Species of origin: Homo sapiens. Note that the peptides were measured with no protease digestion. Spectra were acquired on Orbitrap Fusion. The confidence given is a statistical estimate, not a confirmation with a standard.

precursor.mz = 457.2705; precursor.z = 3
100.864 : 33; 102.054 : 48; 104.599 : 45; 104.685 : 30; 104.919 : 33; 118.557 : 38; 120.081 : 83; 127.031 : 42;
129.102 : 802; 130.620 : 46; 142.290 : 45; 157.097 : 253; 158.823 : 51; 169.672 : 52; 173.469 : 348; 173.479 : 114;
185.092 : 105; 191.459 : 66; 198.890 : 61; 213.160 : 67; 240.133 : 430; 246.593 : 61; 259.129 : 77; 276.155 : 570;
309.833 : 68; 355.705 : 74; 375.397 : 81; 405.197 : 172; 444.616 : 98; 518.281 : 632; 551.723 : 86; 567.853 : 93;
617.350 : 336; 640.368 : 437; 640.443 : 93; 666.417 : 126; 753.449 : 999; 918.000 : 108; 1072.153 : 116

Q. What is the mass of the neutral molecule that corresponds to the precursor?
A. By the relation M = (m/z − 1.00728) × 3, M is 1368.790 Da.

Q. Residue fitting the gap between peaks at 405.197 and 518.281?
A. A gap of 113.084 fits leucine or isoleucine (L/I), residue mass 113.084.

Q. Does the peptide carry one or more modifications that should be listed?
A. Nope.

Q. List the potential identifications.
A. SPLKVDLVLEKE [99%]

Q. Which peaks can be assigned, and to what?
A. 102.054 imm. E, 157.097 a2, 185.092 b2, 213.160 internal LV, 259.129 y2-NH3, 276.155 y2, 405.197 y3, 518.281 y4, 617.350 y5, 640.368 b6, 666.417 internal PLKVDL, 753.449 b7

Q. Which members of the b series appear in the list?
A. b2, b6 and b7.

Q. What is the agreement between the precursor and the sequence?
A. Using the theoretical m/z of 457.2694, one obtains an error of +2.4 ppm.